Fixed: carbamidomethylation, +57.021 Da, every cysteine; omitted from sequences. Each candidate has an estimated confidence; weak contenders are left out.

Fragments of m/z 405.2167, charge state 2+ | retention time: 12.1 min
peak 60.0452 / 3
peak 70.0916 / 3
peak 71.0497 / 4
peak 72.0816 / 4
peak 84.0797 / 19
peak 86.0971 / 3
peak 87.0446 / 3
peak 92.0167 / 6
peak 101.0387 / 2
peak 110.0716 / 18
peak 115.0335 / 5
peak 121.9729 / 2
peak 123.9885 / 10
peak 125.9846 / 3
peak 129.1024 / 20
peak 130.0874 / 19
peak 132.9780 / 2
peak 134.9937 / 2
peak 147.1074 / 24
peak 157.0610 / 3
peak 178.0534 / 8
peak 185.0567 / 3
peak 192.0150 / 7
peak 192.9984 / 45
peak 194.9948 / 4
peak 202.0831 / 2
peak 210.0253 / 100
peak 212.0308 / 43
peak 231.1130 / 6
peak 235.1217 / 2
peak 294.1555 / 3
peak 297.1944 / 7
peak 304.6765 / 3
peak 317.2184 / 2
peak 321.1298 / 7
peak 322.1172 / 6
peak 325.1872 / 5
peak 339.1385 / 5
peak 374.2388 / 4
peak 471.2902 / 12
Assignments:
- 317.2184: y3 +GLK
- 374.2388: y4 +G
- 471.2902: y5 +P
- 304.6765: y6^2 +H
- 202.0831: b2 +SN
- 339.1385: b3 +H
- 129.1024: y1-H2O
- 130.0874: y1-NH3
- 185.0567: b2-NH3
- 321.1298: b3-H2O
- 322.1172: b3-NH3
- 60.0452: a1
- 325.1872: internal-PGGL
- 84.0797: immonium K-NH3
- 86.0971: immonium L/I
- 110.0716: immonium H
Sequence: SNHPGGLK - confident, 98%
Molecular formula: C34H56N12O11
Intensity explained: 30%
From protein: Large ribosomal subunit protein uL13 (rplM, A0A0H2UNF0)
Protein positions: 80-87
Measured neutral mass: 808.419 Da

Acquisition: Species sampled: Streptococcus pneumoniae TIGR4. Conditions of this sample: strain: TIGR4; material: purified 70S ribosome; genotype: wild type; extract: in-gel trypsin digest, three gel slices. Digestion was done with trypsin. Spectra from Q Exactive HF.